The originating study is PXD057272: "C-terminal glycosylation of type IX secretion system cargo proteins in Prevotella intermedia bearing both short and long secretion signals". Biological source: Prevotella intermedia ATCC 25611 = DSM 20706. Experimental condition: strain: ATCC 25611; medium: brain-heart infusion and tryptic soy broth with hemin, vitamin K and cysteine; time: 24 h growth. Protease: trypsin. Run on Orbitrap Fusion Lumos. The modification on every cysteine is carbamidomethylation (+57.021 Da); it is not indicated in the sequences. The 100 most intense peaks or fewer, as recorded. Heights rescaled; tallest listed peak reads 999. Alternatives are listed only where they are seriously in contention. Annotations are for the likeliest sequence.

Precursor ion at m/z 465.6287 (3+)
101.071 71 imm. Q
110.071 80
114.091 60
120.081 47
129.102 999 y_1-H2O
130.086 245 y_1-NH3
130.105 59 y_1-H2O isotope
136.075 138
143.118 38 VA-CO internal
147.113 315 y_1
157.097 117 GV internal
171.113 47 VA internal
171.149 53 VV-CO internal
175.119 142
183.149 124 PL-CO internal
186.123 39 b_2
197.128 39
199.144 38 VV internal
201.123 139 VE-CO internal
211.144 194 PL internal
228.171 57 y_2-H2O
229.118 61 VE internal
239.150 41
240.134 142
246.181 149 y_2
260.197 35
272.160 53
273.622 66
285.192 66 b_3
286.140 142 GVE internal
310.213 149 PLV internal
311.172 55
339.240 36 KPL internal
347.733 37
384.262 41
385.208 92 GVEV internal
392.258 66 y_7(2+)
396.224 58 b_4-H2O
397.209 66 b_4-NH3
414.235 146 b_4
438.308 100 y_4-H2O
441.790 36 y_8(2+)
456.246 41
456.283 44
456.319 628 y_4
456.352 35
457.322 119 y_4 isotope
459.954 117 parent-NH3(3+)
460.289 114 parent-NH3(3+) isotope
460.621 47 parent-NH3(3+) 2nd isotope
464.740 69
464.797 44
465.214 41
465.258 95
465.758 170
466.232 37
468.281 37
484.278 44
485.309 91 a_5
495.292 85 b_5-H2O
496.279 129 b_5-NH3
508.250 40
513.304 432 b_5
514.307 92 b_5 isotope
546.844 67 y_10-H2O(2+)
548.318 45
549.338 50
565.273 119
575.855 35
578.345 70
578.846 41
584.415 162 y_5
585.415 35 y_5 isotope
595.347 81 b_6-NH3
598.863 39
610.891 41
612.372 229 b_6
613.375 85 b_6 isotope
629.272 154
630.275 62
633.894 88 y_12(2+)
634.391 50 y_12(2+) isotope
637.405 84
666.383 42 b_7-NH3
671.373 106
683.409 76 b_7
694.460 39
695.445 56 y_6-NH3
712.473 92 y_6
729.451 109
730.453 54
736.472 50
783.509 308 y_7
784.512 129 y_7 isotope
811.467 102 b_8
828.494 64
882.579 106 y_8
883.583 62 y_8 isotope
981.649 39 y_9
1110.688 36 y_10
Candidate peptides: {"KGVEVVAQKPLVK": "99%"}
Chemical formula: C64H115N17O17
Precursor error: -1.0 ppm
Bond coverage: 11 of 12
Order not fixed by the main ion series: P10-L11